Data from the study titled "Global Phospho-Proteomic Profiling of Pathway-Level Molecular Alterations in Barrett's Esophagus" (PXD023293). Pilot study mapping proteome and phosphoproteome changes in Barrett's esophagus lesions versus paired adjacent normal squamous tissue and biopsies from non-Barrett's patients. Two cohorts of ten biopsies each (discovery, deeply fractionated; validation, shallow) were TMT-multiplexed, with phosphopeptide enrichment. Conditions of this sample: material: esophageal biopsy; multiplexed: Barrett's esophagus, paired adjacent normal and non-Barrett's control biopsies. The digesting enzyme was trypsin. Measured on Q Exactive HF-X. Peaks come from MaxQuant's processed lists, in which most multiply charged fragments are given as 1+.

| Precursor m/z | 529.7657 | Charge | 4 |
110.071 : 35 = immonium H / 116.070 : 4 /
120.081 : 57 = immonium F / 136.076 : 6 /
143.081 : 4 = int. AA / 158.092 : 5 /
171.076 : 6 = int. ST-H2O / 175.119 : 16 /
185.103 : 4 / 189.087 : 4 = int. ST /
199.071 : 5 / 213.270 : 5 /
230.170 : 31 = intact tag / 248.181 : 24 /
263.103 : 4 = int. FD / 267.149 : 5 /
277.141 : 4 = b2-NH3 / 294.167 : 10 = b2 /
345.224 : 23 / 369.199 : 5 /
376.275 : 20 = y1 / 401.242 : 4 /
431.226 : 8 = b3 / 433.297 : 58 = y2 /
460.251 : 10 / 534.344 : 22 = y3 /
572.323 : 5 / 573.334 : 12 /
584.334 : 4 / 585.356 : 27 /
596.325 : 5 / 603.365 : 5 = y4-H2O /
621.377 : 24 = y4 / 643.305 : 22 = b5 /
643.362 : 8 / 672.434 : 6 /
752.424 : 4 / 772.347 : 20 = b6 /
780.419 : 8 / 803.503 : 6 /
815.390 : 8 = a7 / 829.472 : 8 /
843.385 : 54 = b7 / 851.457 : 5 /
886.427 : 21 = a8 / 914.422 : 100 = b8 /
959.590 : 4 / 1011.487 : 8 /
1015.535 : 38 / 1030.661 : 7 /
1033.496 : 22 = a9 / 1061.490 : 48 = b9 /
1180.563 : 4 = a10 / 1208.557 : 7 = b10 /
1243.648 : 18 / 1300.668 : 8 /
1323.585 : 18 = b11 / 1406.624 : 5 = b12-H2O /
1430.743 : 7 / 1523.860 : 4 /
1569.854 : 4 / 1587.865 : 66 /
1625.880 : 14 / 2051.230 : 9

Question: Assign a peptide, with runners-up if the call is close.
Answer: HRHPDEAAFFDTASTGK(+229.16) (confident)

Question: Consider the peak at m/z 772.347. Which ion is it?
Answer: m/z 772.347 is labelled b6, which refers to the first 6 residues (HRHPDE), charge 1+.

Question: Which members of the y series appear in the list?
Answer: y1, y2, y3 and y4.

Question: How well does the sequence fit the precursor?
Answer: Calc. m/z 529.7657, error 0.0 ppm.

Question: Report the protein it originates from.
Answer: Fibrinogen alpha chain (FGA, P02671), residues 511 to 527.